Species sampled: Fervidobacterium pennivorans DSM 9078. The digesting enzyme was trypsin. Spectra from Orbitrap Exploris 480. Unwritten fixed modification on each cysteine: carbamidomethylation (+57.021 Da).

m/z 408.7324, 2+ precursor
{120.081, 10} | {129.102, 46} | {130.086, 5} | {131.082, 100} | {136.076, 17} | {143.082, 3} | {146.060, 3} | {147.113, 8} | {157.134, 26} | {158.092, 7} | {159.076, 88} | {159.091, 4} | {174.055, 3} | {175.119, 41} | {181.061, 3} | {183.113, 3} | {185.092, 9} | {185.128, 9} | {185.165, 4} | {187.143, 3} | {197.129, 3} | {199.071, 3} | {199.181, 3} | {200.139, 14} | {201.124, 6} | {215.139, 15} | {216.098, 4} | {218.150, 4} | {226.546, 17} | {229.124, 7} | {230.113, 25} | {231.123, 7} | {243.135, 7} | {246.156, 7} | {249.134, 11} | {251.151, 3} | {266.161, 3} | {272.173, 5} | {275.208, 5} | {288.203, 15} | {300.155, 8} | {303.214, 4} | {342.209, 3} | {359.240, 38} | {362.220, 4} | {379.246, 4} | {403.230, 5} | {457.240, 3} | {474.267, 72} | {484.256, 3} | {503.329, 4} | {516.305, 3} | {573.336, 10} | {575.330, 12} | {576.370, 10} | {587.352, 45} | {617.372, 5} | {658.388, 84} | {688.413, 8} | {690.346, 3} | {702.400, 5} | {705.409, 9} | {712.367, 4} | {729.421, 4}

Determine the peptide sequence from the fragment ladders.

Precursor m/z 408.7324, charge 2+, neutral mass 815.450 Da.

The y ions, taken from the C-terminus, build up from water plus a proton (19.018):
y1 175.119: +156.101 = R
y2 246.156: +71.037 = A
y3 359.240: +113.084 = L/I
y4 474.267: +115.027 = D
y5 587.352: +113.085 = L/I
y6 658.388: +71.036 = A
y7 729.421: +71.033 = A
Between the last y ion and the whole peptide (MH+): 87.04 = S

The b-ion series, read from the N-terminus, with a start of 1.007 (one proton):
b2 159.076: +158.069 = a gap, perhaps A + S, or G + T
b3 230.113: +71.037 = A

SAAIDLAR is the matched peptide, and its calculated mass is 815.450 Da. Note that the steps do not separate L from I.

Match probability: 99%
Fragment ions: 131.082 -> a2, 159.076 -> b2, 658.388 -> y6, 474.267 -> y4, 587.352 -> y5, 175.119 -> y1, 359.240 -> y3, 157.134 -> internal AI-CO, 230.113 -> b3, 185.128 -> internal AI, 300.155 -> internal AID, 246.156 -> y2, 158.092 -> y1-NH3, 229.124 -> y4-NH3(2+), 729.421 -> y7, 457.240 -> y4-NH3, 342.209 -> y3-NH3, 143.082 -> internal AA